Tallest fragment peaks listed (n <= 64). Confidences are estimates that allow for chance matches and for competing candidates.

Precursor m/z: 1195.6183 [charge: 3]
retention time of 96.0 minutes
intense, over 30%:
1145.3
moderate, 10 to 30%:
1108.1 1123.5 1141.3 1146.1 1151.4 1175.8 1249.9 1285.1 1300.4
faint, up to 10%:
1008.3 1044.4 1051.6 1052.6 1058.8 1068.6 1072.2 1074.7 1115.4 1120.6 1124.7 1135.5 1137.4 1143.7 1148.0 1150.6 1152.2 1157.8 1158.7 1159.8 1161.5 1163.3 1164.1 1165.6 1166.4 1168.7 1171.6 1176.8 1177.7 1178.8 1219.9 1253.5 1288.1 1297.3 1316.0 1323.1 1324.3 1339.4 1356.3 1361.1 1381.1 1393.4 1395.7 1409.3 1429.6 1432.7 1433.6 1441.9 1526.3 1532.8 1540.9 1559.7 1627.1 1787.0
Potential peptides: {"LPSGIGC(cam)STILSPEGSAQFAAQIFGLNNHLVWAK via the M+1 peak": "long shot, 35%", "something unlisted": "likely, 65%"}
Interpreted peaks:
- 1356.3: y25 2+
- 1157.8: y33 3+
- 1151.4: y21 2+ or y10

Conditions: The proteins underwent trypsin digestion. Peptides were fragmented with CID. Fragment tolerance: 0.5 m/z.